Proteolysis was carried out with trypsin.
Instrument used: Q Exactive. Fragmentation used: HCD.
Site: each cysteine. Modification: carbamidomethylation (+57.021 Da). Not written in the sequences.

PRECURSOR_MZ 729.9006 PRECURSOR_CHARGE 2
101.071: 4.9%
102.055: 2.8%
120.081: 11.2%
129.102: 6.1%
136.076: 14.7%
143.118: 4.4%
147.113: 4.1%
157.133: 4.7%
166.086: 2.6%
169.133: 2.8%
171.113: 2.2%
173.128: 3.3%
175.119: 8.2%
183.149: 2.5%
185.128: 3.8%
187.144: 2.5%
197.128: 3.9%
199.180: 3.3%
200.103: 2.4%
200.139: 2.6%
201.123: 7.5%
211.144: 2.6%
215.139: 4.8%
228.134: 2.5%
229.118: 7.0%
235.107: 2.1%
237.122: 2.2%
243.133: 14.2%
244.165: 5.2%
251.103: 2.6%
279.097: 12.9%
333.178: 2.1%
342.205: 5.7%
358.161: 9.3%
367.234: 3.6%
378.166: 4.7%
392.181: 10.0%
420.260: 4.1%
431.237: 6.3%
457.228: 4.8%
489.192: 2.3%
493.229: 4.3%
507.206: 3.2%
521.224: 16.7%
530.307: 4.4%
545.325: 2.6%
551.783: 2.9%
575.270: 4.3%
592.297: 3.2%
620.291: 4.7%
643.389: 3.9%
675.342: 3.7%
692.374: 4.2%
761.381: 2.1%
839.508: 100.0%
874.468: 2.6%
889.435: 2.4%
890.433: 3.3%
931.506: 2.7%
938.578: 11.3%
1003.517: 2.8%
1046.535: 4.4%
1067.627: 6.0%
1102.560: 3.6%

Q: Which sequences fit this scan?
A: YDLEVPVLVAQGR (0.99)

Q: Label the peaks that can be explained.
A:
Imm-Q: 101.071
Imm-E: 102.055
Imm-Y: 136.076
int(VA-28): 143.118
int(VP-28): 169.133
int(VA): 171.113
y1: 175.119
int(VP): 197.128
int(AQ): 200.103
int(DL-28): 201.123
int(LE-28): 215.139
int(DL): 229.118
int(LE): 243.133
a2: 251.103
b2: 279.097
int(DLE): 358.161
b3: 392.181
y8(2+): 420.260
y4: 431.237
int(DLEV): 457.228
a4: 493.229
b4: 521.224
y5: 530.307
a5: 592.297
b5: 620.291
y6: 643.389
y8: 839.508
y9: 938.578
y10: 1067.627

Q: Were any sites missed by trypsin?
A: None present.

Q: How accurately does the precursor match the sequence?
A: The error is -0.8 ppm, given a calculated m/z of 729.9012.